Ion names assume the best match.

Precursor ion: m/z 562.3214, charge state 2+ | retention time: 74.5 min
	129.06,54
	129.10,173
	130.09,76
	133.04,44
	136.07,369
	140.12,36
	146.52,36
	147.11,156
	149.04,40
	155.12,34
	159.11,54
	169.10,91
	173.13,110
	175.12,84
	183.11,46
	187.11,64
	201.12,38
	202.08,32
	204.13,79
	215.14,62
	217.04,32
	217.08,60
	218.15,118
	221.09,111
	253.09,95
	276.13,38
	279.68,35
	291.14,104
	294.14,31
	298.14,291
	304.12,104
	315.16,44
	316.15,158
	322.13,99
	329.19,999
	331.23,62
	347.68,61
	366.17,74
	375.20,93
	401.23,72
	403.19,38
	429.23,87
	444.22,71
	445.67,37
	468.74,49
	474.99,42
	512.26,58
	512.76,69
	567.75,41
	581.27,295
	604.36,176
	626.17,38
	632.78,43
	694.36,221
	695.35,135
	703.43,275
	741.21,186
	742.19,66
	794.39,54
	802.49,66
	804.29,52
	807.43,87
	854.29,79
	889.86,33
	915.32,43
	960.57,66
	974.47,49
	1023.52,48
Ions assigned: 147.11 y1 +K | 218.15 y2 +A | 331.23 y3 +I | 604.36 y6 +SSV | 703.43 y7 +V | 802.49 y8 +V | 960.57 y10 +GT | 221.09 b2 +YG | 322.13 b3 +T | 129.10 y1-18 | 130.09 y1-17 | 201.12 y2-17 | 304.12 b3-18 | 403.19 b4-18 | 294.14 a3 | 136.07 imm. Y
Proposed peptide: YGTVVSSVIAK
Confidence: 99%
Other candidates: none in contention
Monoisotopic mass: 1122.6285 Da | Mass error: -0.2 ppm | Bond coverage: 8 of 10 | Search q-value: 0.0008 | Measured neutral mass: 1122.628 Da | Order not fixed by the main ion series: S6-V8

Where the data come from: Sample details: organism: Nicotiana benthamiana. The sample was digested using trypsin. Fragmentation: HCD; instrument: Orbitrap Exploris 480.